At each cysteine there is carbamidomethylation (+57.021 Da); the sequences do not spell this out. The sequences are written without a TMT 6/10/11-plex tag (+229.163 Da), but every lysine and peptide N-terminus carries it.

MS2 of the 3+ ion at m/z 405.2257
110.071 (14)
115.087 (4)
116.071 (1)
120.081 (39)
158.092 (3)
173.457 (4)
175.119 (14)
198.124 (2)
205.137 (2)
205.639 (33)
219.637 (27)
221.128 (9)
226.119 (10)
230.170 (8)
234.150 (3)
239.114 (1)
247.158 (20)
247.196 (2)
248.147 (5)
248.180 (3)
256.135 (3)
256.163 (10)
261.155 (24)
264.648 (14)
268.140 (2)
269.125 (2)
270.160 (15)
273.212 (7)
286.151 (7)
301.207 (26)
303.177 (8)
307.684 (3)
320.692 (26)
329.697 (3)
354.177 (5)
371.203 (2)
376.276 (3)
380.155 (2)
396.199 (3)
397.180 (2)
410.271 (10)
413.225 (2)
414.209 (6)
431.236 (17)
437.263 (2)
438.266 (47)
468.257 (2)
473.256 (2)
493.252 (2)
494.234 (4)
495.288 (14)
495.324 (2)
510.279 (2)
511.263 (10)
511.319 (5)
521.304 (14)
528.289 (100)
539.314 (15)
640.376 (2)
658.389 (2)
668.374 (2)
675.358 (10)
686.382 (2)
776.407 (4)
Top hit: AHTFPQQR
Certainty: 99%
Modified residues: only the fixed ones; Molecular formula: C51[13C]4H85N16[15N]O14; Calculated monoisotopic mass: 1212.6566 Da; Backbone bonds with an ion: 7 of 7; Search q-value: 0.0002
Identified fragments:
110.071	immonium H
120.081	immonium F
158.092	y1-NH3
175.119	y1
198.124	PQ-CO internal
219.637	b2++
226.119	PQ internal
230.170	tag ion
239.114	HT internal
256.135	y4-NH3++
261.155	b3-H2O++
264.648	y4++
270.160	b3++
273.212	a1
286.151	y2-NH3
301.207	b1
303.177	y2
354.177	PQQ internal
410.271	a2
413.225	y3-H2O
414.209	y3-NH3
431.236	y3
438.266	b2
510.279	y4-H2O
511.263	y4-NH3
511.319	a3
521.304	b3-H2O
528.289	y4
539.314	b3
658.389	a4
668.374	b4-H2O
675.358	y5
686.382	b4
776.407	y6

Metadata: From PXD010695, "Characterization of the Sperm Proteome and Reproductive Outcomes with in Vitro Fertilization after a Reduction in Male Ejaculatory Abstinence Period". organism=Homo sapiens. Sample conditions: material: sperm from semen; clinical group: normal. Proteolysis: trypsin. Instrument: Orbitrap Fusion (fragmentation by HCD).